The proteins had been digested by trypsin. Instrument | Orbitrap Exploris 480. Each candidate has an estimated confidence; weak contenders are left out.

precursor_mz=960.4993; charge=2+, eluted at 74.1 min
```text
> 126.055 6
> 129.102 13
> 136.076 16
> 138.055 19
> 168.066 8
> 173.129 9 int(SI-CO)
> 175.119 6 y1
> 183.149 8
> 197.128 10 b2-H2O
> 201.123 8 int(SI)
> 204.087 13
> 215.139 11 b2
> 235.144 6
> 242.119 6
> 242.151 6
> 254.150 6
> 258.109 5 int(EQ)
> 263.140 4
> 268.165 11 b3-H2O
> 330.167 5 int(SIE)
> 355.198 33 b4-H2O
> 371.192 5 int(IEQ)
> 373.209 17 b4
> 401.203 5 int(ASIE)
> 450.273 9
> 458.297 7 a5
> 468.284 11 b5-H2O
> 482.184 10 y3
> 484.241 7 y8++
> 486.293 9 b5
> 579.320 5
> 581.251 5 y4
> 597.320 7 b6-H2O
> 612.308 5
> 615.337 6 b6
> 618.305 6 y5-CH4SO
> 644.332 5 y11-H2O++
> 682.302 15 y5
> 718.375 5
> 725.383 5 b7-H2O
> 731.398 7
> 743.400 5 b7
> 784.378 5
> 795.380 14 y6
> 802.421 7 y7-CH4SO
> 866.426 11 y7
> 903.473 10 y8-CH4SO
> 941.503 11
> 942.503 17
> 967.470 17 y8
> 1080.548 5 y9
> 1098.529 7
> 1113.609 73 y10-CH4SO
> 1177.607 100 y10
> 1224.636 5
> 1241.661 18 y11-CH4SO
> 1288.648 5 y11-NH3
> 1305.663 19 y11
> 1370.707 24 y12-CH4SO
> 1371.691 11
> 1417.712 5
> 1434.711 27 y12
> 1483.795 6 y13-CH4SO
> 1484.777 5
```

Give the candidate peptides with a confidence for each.
LTASIEQPITALTVC(+57.02)M(+15.99)R
Reliability: 99%
Next best: none

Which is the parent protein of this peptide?
Pentraxin family member (LOC127373085, A0A8C4HUZ1), residues 39 to 55.

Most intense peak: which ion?
Peak at m/z 1177.607, assigned y10: the last 10 residues (PITALTVCMR), charge 1+.

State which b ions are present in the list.
b2, b4, b5, b6 and b7.